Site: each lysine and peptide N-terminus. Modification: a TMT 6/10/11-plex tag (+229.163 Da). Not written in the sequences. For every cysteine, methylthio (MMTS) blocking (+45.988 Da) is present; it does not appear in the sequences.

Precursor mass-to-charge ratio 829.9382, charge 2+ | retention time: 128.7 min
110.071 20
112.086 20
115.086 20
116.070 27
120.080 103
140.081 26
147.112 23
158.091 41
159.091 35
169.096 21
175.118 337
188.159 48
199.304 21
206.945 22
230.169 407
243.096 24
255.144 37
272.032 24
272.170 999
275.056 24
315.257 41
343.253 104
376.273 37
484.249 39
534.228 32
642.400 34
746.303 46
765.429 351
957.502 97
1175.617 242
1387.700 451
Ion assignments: 175.118 y1 +R, 272.170 y2 +P, 484.249 y4 +PD, 343.253 b1 +L, 642.400 b4 +IAD, 1175.617 b8, 1387.700 b10 +PD, 158.091 y1-NH3, 255.144 y2-NH3, 315.257 a1, 534.228 internal DFRD, 112.086 immonium R-NH3, 120.080 immonium F, 230.169 tag ion
Peptide call: LIADFRDDPDPR - highly likely
Formula: C70[13C]4H116N19[15N]O23
Theoretical neutral mass: 1657.8627 Da
Error: -0.5 ppm
Share of listed intensity explained: 77%
Cleavages seen: 5 of 11
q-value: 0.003
Taxon: Rattus norvegicus
Precursor neutral mass: 1657.862 Da

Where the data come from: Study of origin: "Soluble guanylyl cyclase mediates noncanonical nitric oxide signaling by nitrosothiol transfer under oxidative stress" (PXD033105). The study covers Mus musculus and Rattus norvegicus. Digestion: trypsin. Acquired on Q Exactive HF.